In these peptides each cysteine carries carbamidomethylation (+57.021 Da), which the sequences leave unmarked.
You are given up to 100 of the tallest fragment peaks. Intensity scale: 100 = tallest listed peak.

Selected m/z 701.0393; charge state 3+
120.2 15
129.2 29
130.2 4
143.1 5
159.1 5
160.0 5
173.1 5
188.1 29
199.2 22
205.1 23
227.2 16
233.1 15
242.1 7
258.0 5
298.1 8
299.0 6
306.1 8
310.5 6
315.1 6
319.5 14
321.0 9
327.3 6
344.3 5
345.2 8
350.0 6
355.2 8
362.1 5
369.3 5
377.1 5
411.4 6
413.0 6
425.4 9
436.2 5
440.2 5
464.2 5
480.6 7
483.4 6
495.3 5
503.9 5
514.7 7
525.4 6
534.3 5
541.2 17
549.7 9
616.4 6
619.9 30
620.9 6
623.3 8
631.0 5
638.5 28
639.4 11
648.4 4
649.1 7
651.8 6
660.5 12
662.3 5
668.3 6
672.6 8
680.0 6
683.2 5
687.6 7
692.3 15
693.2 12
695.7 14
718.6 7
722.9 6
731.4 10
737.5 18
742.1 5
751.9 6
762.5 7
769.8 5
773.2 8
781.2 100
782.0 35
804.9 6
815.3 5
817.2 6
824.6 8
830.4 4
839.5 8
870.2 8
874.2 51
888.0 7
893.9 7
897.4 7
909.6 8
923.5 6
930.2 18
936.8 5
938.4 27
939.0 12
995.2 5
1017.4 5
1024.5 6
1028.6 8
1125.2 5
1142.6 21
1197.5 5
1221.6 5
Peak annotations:
* 737.5 = y7+
* 909.6 = y9+
* 874.2 = y17++
* 938.4 = y18++
* 227.2 = b2+
* 355.2 = b3+
* 619.9 = y18-H2O+++
* 199.2 = a2+
* 327.3 = a3+
* 541.2 = b5+ or y5+
* 638.5 = y6+ or b6+
* 781.2 = y15++ or b15++
Interpretation: LLQGEPPVRDSGDVPPTPAR (fairly confident)
Chemical formula: C91H149N27O30
Intensity explained: 32%
Bond coverage: 4 of 19
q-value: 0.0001
Protein: ATP-dependent zinc metalloprotease FtsH (ftsH, A0A1S1P8X0)
Position in protein: 596-615

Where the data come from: Sample: Methylorubrum extorquens PA1. The enzyme used for digestion was trypsin. Run on Orbitrap Fusion, fragmented with HCD. Fragments were measured at unit resolution, so match them within 0.5 m/z.